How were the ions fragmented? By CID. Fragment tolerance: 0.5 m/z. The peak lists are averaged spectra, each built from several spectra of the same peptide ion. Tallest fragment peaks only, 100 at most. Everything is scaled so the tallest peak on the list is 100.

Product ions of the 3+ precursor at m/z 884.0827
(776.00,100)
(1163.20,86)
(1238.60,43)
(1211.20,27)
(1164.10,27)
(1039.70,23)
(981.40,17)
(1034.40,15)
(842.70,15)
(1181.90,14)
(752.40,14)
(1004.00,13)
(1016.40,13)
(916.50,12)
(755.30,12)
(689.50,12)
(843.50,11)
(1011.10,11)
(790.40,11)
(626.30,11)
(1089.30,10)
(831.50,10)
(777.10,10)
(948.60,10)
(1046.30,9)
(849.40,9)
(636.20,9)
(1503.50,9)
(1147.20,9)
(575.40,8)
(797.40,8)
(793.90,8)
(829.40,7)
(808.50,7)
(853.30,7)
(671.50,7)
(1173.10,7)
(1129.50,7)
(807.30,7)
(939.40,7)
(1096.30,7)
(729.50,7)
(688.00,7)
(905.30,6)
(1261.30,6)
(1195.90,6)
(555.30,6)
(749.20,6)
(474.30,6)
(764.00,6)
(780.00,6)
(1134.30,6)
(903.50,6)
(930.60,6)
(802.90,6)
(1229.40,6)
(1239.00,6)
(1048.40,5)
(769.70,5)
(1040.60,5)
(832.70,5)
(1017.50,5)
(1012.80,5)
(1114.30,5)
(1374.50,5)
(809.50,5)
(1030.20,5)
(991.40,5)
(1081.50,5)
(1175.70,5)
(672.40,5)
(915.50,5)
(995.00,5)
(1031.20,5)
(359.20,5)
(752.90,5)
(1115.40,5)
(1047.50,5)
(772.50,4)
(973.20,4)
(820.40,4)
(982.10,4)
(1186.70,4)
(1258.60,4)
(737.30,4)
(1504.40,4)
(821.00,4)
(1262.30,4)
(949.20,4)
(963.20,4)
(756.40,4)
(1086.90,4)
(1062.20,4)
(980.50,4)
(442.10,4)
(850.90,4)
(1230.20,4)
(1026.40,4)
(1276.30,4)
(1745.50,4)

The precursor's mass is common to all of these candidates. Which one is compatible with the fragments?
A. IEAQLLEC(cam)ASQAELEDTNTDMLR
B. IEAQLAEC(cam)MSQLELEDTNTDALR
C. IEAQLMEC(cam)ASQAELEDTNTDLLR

B
How many b and y ions match? 7 for A, 23 for B and 8 for C.

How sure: near certain
Annotation: {"y3": 359.20, "b4": 442.10, "y4": 474.30, "b5": 555.30, "y5": 575.40, "b6": 626.30, "y6": 689.50, "b7-H2O": 737.30, "b13 2+": 752.40, "b7": 755.30, "b7 iso1": 756.40, "y7": 790.40, "y14 2+": 802.90, "y8": 905.30, "b8": 915.50, "y16 2+": 948.60, "b17 2+": 981.40, "y17-H2O 2+": 1004.00, "y17 2+": 1012.80, "y9-H2O": 1016.40, "y9-H2O iso1": 1017.50, "y9": 1034.40, "b9": 1046.30, "b9 iso1": 1047.50, "y18 2+": 1048.40, "b19 2+": 1089.30, "y10-H2O": 1129.50, "b21 2+": 1181.90, "b22 2+": 1238.60, "b12": 1374.50, "b13": 1503.50, "b13 iso1": 1504.40}